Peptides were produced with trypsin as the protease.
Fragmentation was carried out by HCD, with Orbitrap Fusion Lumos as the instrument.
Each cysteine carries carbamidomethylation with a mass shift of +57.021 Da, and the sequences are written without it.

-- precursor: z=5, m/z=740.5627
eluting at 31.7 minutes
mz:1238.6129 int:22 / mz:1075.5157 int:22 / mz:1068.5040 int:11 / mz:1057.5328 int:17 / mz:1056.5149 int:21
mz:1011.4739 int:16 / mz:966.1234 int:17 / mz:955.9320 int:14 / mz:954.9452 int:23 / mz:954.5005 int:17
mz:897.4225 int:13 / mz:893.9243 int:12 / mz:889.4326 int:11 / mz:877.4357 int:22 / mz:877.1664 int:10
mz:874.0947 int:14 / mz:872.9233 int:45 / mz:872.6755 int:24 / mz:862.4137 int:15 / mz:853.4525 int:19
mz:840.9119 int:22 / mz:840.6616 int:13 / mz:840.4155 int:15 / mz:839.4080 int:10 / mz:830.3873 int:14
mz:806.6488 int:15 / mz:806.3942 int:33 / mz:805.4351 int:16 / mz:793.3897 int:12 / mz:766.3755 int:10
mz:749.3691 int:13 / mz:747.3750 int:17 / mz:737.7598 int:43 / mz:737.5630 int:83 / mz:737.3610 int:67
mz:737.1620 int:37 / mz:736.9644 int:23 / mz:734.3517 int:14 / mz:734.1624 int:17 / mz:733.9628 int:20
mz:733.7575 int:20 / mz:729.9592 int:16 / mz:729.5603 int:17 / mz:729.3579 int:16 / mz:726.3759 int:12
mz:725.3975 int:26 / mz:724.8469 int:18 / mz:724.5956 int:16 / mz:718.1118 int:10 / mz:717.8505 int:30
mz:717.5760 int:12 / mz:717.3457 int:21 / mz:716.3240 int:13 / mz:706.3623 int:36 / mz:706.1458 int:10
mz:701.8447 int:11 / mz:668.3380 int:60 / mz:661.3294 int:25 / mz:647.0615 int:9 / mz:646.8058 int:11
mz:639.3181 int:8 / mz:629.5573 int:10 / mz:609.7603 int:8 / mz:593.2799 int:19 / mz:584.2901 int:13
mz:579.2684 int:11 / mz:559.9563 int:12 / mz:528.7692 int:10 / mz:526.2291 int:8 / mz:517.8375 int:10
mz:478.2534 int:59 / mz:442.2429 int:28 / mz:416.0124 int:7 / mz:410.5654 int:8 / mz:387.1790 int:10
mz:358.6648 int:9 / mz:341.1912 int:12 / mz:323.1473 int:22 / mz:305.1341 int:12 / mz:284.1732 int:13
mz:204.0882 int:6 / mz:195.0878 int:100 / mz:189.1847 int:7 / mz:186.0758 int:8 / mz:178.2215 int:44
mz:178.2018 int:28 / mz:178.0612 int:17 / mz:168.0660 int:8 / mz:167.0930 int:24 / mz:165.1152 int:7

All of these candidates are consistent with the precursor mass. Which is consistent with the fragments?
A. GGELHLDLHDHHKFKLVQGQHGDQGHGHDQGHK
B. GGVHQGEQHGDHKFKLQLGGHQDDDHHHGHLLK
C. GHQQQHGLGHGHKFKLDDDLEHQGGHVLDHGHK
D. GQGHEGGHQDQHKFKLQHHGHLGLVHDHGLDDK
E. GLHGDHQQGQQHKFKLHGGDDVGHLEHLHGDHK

The answer is GHQQQHGLGHGHKFKLDDDLEHQGGHVLDHGHK, option C. b and y ions matched to peaks: 4 for A, 0 for B, 25 for C, 1 for D and 4 for E.

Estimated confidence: 0.99
Assigned peaks: 284.17 = y2, 341.19 = y3, 478.25 = y4, 593.28 = y5, 706.36 = y6, 805.44 = y7, 1056.51 = y10, 528.77 = y10++, 661.33 = y12++, 897.42 = y16++, 954.95 = y17++, 1011.47 = y18++, 1075.52 = y19++, 717.35 = y19+++, 766.38 = y20+++, 195.09 = b2, 323.15 = b3, 579.27 = b5, 716.32 = b6, 358.66 = b6++, 387.18 = b7++, 701.84 = b13++, 559.96 = b15+++, 1068.50 = b19++, 793.39 = b21+++, 584.29 = y11-NH3++, 305.13 = b3-H2O, 167.09 = a2, 736.96 = parent-H2O^5, 737.16 = parent-NH3^5, 737.36 = parent-NH3^5 isotope, 737.56 = parent-NH3^5 2nd isotope, 737.76 = parent-NH3^5 3rd isotope